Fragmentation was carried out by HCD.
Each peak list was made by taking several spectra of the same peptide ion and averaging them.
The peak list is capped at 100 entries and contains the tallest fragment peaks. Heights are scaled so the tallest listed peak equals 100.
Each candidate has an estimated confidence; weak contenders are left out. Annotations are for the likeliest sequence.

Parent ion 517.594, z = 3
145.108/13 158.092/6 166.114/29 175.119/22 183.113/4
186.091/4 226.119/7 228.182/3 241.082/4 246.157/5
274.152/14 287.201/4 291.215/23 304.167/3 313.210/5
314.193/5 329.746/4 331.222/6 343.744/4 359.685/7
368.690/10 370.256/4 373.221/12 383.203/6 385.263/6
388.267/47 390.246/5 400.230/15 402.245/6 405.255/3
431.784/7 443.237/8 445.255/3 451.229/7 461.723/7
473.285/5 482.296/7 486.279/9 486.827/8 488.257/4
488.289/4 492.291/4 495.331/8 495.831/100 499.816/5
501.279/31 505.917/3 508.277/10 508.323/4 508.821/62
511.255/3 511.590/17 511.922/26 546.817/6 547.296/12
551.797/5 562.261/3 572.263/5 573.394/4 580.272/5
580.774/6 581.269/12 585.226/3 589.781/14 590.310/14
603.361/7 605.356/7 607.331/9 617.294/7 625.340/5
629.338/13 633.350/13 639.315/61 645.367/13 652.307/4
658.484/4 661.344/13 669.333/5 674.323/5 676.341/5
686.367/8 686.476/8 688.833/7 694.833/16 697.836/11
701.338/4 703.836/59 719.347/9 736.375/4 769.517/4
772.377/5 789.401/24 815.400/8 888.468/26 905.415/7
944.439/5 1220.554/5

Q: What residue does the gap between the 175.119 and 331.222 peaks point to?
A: The step is 156.103; arginine (R) has residue mass 156.101 and matches it.

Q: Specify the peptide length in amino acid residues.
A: Number of residues: 11.

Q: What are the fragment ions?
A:
m/z 145.108: tag ion
m/z 158.092: y1-NH3
m/z 166.114: y2^2
m/z 175.119: y1
m/z 246.157: a1
m/z 274.152: b1
m/z 304.167: y4^2
m/z 313.210: y2-H2O
m/z 314.193: y2-NH3
m/z 331.222: y2
m/z 359.685: y5-H2O^2
m/z 368.690: y5^2
m/z 373.221: b2
m/z 443.237: y3-NH3
m/z 461.723: y7^2
m/z 473.285: a3
m/z 501.279: b3
m/z 511.590: prec-H2O^3
m/z 511.922: prec-NH3^3
m/z 562.261: internal-EFER
m/z 580.774: y9-H2O^2
m/z 581.269: y9-NH3^2
m/z 589.781: y9^2
m/z 590.310: y4-NH3
m/z 607.331: y4
m/z 629.338: b4
m/z 639.315: y10^2
m/z 669.333: b5-NH3
m/z 688.833: b10^2
m/z 719.347: y5-NH3
m/z 736.375: y5
m/z 815.400: b6
m/z 905.415: y7-NH3
m/z 944.439: b7
m/z 1220.554: b9

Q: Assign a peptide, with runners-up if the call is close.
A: (+144.10)-EVQQGEEFERR
Est. probability: 99%

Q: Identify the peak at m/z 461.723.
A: m/z 461.723 is y7^2: the last 7 residues (GEEFERR), charge 2+.

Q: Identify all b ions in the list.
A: b1, b2, b3, b4, b6, b7, b9 and b10.